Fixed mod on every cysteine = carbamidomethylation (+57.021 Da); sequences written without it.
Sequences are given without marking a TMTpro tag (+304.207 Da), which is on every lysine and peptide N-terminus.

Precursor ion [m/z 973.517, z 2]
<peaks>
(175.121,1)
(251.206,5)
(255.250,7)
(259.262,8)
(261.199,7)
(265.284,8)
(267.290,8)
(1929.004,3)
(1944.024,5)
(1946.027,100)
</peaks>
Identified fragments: y1 +R (175.121), precursor (1946.027)
Best candidate: INDNTATALSYGVFR (prob. 0.60)
Precursor neutral mass: 1945.019 Da

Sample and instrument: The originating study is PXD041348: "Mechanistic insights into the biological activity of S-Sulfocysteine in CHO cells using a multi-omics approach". Origin (species): Cricetulus griseus. Recorded for this sample: run type: fraction series; strain: CHO-K1 GS; material: cells; extract: tryptic peptides, high pH reversed-phase fraction; fraction: fraction 3. Protease for the digest: trypsin. The mass spectrometer was timsTOF Pro.